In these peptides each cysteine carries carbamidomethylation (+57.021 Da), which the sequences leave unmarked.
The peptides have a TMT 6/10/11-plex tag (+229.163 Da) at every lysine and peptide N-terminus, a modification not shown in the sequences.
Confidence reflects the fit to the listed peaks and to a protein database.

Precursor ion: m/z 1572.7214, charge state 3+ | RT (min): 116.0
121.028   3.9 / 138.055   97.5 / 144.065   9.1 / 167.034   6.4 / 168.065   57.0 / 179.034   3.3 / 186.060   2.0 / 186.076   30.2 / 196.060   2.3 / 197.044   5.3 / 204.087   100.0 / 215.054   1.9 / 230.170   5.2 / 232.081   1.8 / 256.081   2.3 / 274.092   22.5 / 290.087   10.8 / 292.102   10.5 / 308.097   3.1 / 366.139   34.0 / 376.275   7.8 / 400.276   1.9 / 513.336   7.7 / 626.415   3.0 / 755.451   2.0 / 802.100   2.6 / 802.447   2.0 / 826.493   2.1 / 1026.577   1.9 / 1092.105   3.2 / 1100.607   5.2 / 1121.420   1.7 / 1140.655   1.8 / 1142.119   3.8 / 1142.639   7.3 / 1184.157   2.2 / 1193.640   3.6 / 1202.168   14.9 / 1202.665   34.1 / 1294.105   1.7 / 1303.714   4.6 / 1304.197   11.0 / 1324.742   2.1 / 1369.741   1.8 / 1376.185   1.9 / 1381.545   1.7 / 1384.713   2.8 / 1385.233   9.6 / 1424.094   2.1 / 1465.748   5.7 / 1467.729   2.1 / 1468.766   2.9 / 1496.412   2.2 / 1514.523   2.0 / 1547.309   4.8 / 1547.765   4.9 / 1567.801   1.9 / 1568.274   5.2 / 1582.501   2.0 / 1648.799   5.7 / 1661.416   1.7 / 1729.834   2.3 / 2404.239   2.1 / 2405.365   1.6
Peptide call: GLGFNLTELAEAEIHK plus an N-glycan near 2515 Da; its composition is open, taking the precursor as the M+1 isotope peak
Certainty: 90%
Fragment assignments: {"376.28": "y1 +K", "513.34": "y2 +H", "626.42": "y3 +I", "755.45": "y4 +E", "826.49": "y5 +A", "1026.58": "y7 +AE", "1369.74": "y10 +TEL", "400.28": "b2 +GL", "138.06": "HexNAc fragment", "144.07": "HexNAc fragment", "168.07": "HexNAc-2H2O", "186.08": "HexNAc-H2O", "204.09": "HexNAc", "366.14": "HexHexNAc", "1100.61": "Y0^2", "1202.17": "Y1^2", "1303.71": "Y2^2", "1384.71": "Y3^2", "1465.75": "Y4^2", "230.17": "intact tag", "1202.67": "Y1^2 iso1"}

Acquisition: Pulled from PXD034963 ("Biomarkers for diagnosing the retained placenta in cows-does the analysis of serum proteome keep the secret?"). Sample from Bos taurus. Recorded for this sample: material: serum; time: 12-24 h after calving; mixed groups: retained placenta and physiologic puerperium samples plus pooled internal standard. Protease for the digest: trypsin. The peptides were measured on Q Exactive.